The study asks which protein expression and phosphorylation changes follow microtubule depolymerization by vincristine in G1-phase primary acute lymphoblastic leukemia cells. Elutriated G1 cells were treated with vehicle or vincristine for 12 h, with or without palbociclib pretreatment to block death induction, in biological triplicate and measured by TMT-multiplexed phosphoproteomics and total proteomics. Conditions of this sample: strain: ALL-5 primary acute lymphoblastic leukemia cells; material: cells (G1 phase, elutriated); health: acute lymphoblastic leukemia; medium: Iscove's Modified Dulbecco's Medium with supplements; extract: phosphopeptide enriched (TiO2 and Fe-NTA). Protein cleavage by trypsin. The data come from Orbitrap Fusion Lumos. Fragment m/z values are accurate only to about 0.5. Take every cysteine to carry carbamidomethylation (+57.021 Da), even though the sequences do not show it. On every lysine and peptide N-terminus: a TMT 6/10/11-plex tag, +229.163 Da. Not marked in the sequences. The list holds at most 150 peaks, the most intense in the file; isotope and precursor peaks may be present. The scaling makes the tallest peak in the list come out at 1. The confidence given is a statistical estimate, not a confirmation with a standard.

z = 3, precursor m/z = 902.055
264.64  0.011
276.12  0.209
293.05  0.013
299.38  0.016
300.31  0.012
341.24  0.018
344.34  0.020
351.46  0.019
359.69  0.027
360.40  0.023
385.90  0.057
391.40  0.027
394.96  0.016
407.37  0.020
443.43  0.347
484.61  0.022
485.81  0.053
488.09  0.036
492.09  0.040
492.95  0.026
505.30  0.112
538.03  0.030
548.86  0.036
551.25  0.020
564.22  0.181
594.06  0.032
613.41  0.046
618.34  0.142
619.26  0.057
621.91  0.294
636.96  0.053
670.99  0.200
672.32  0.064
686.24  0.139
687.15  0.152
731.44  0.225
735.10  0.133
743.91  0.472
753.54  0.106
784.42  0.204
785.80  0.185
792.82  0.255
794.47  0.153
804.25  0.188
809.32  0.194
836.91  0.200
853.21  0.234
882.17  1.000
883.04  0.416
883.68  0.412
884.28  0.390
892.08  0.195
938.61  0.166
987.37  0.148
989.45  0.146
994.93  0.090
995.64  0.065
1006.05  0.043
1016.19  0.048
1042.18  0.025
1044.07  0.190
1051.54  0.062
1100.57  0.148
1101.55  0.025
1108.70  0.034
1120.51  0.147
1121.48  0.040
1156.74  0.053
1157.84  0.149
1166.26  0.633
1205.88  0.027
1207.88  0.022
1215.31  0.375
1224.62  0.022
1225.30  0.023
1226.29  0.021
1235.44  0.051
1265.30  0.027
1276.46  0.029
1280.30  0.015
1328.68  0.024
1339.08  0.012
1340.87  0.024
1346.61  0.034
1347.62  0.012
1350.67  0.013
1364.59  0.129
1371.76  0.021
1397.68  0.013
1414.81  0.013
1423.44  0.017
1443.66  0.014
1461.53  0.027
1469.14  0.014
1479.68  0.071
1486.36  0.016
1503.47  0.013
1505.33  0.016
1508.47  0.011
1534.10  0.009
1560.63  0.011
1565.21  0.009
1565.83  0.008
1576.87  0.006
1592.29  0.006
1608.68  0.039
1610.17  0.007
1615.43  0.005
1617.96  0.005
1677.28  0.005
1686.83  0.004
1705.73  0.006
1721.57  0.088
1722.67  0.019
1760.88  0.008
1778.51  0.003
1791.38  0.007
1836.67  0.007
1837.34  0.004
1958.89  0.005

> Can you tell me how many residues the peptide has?
20 amino acid residues.

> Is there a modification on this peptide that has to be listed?
Yes. Present: phosphorylation on S5.

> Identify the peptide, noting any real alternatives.
* REEGS(ph)DIEDEDMEELLNDTR	high, 99%

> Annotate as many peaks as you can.
| m/z | ion |
|---|---|
| 276.12 | y2 |
| 385.90 | b5-H3PO4^2+ |
| 443.43 | b6-H3PO4^2+ |
| 505.30 | y4 |
| 548.86 | b7^2+ |
| 564.22 | b8-H3PO4^2+ |
| 613.41 | b8^2+ |
| 618.34 | y5 |
| 619.26 | y5 isotope |
| 621.91 | b9-H3PO4^2+ |
| 670.99 | b9^2+ |
| 686.24 | b10-H3PO4^2+ |
| 731.44 | y6 |
| 735.10 | b10^2+ |
| 743.91 | b11-H3PO4^2+ |
| 792.82 | b11^2+ |
| 809.32 | b12-H3PO4^2+ |
| 938.61 | b14-H3PO4^2+ |
| 987.37 | b14^2+ |
| 989.45 | y8 |
| 994.93 | b15-H3PO4^2+ |
| 1044.07 | b15^2+ |
| 1051.54 | b16-H3PO4^2+ |
| 1100.57 | b16^2+ |
| 1108.70 | b17-H3PO4^2+ |
| 1120.51 | y9 |
| 1121.48 | y9 isotope |
| 1157.84 | b17^2+ |
| 1166.26 | b18-H3PO4^2+ |
| 1215.31 | b18^2+ |
| 1235.44 | y10 |
| 1346.61 | y11-H2O |
| 1347.62 | y11-H2O isotope |
| 1364.59 | y11 |
| 1371.76 | b10-H3PO4 |
| 1461.53 | y12-H2O |
| 1479.68 | y12 |
| 1608.68 | y13 |
| 1721.57 | y14 |
| 1722.67 | y14 isotope |

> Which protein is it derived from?
ATP-dependent RNA helicase DDX55 (DDX55, Q8NHQ9), residues 540 to 559.

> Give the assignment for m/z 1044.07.
It is b15^2+ at m/z 1044.07: the first 15 residues (REEGSDIEDEDMEEL), charge 2+.

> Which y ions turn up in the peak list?
y2, y4, y5, y6, y8, y9, y10, y11, y12, y13 and y14.

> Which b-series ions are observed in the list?
b7, b8, b9, b10, b11, b14, b15, b16, b17 and b18.